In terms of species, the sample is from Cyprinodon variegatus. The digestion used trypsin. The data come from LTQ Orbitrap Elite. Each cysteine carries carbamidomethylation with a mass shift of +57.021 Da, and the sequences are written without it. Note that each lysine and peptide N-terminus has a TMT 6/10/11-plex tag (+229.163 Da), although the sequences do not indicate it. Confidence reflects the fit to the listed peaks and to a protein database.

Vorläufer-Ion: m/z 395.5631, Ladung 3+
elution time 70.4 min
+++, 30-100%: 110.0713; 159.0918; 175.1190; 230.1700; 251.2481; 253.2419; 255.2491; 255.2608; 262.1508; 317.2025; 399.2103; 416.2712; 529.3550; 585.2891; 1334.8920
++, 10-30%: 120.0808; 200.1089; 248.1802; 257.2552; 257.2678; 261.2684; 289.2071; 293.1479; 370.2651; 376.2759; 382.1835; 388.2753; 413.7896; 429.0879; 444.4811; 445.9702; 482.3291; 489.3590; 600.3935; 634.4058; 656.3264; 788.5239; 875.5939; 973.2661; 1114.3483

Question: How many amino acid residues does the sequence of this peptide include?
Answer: It contains 8 residues.

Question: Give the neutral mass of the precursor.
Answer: Take the m/z, subtract 1.00728, multiply what remains by 3, and you get 1183.667 Da.

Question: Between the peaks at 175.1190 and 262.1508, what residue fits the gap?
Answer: The residue matching the gap of 87.0318 is serine (S), residue mass 87.0320.

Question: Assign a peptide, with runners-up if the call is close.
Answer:
#1 SVLAWHSR (firm)

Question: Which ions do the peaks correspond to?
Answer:
110.0713 H immonium
159.0918 W immonium
175.1190 y1
200.1089 y3++
230.1700 whole tag
262.1508 y2
289.2071 a1
293.1479 y4++
317.2025 b1
382.1835 y3-NH3
388.2753 a2
399.2103 y3
416.2712 b2
529.3550 b3
585.2891 y4
600.3935 b4
656.3264 y5

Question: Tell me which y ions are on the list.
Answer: y1, y2, y3, y4 and y5.

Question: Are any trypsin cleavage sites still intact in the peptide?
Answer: No missed sites.

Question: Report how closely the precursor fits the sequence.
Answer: Calculated m/z 395.5628 implies an error of +0.8 ppm.